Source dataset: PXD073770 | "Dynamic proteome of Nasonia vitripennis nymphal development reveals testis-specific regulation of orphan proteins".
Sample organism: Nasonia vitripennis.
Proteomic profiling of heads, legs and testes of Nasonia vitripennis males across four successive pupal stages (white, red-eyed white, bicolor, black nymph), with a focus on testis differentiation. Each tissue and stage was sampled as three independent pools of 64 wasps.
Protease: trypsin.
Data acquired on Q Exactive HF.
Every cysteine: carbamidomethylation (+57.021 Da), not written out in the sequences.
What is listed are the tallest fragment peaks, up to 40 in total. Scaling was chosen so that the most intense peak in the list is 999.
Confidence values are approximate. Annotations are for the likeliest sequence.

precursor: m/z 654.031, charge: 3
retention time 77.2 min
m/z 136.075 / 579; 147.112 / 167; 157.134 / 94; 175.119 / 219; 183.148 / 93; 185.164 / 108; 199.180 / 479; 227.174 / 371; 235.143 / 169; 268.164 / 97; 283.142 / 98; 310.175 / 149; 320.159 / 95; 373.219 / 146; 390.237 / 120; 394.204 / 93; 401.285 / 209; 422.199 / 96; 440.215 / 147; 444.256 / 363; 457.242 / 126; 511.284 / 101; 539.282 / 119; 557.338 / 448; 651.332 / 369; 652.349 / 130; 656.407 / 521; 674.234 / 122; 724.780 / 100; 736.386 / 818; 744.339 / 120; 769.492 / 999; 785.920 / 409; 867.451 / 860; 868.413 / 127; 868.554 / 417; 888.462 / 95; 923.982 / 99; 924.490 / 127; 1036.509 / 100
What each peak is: imm Y = 136.075 | y1 = 175.119 | a2 = 199.180 | b2 = 227.174 | GLP internal = 268.164 | YVG internal = 320.159 | b3 = 390.237 | y3 = 401.285 | y11++ = 651.332 | y13++ = 736.386 | y14++ = 785.920 | y15++ = 867.451
Plausible peptides:
1. ILYVGLPCASDRVDILR [probable]
PTMs: only the fixed ones
Chemical formula: C87H146N24O25S
Monoisotopic mass: 1959.0612 Da
Explained intensity: 46%
Backbone bonds with an ion: 6 of 16
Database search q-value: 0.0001
Neutral mass: 1959.071 Da